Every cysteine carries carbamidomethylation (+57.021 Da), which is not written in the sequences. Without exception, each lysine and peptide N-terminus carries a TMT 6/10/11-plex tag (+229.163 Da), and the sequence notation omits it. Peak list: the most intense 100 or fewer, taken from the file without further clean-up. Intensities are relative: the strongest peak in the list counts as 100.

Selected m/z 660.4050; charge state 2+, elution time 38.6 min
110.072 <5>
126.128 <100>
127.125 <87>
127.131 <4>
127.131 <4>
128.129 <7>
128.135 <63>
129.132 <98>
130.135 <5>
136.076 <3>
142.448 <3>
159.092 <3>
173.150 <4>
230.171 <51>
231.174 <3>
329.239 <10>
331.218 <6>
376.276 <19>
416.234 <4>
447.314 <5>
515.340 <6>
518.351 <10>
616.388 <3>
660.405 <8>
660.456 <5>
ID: TLATWAAK (confidence 99%)
Mods: only the fixed ones
Molecular formula: C56[13C]8H104N12[15N]2O15
Calculated monoisotopic mass: 1318.8015 Da
Intensity explained: 93%
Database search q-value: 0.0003
From protein: Importin subunit beta-1 (kpnb1, A0A0R4IMZ8)
Residues: 860-867
Order not fixed by the main ion series: L2-A3
Fragment assignments:
- 126.128: reporter
- 127.125: reporter
- 127.131: reporter
- 127.131: reporter
- 128.129: reporter
- 128.135: reporter
- 129.132: reporter
- 130.135: reporter
- 159.092: Imm-W
- 230.171: intact tag
- 231.174: intact tag isotope
- 331.218: b_1
- 376.276: y_1
- 447.314: y_2
- 515.340: b_3
- 518.351: y_3
- 616.388: b_4
- 660.405: precursor++

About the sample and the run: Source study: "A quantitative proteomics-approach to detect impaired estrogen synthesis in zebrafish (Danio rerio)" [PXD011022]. The sample originates from Danio rerio. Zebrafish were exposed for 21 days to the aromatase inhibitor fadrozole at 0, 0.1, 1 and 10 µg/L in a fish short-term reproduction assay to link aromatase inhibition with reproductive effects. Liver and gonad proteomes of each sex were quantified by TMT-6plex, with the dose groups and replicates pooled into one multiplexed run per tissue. Sample details: material: testis; time: 21 days exposure. Proteins were subjected to digestion with trypsin. The spectra were recorded on Q Exactive.